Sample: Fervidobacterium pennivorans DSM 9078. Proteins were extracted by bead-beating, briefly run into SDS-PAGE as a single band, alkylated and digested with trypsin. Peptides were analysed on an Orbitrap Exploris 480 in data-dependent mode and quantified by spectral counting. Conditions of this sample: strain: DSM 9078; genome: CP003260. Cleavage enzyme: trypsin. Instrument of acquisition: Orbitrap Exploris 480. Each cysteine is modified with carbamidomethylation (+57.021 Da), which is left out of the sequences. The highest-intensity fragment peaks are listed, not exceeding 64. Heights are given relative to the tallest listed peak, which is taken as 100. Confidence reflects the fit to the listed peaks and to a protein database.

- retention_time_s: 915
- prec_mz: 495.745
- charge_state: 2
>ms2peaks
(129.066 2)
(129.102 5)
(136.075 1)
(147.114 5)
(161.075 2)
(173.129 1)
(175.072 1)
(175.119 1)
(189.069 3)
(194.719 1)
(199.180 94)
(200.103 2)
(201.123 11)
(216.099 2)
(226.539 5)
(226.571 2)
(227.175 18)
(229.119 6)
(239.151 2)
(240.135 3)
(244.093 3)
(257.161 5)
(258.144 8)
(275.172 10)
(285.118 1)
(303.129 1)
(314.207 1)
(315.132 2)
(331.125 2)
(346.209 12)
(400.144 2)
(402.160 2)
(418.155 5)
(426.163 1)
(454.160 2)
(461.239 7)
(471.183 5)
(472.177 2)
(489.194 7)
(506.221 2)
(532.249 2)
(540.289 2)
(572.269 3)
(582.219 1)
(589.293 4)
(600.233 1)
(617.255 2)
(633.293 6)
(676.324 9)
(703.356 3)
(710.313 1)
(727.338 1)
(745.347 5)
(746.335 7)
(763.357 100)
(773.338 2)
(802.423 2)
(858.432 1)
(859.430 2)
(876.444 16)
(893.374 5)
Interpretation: GMVYHQAGK [probable, 90%]
Modified residues: none | Elemental formula: C43H67N13O12S | Monoisotopic mass: 989.4753 Da | Share of listed intensity explained: 11% | Backbone bonds with an ion: 5 of 8 | Organism: Fervidobacterium pennivorans | Precursor neutral mass: 989.475 Da | Order taken from the database: G1-M2, H5-Q6, A7-G8
Fragment ions:
| m/z | ion |
|---|---|
| 129.102 | y(1)-H2O |
| 136.075 | imm. Y |
| 147.114 | y(1) |
| 161.075 | a(2) |
| 189.069 | b(2) |
| 257.161 | y(3)-H2O |
| 258.144 | y(3)-NH3 |
| 275.172 | y(3) |
| 540.289 | y(5) |
| 703.356 | y(6) |
| 802.423 | y(7) |
Looks chimeric with: IISSQDAQK [z=2] - b(2) 227.175, b(3) 314.207, y(3) 346.209, y(4) 461.239, y(5) 589.293, y(6) 676.324, y(7) 763.357, y(8) 876.444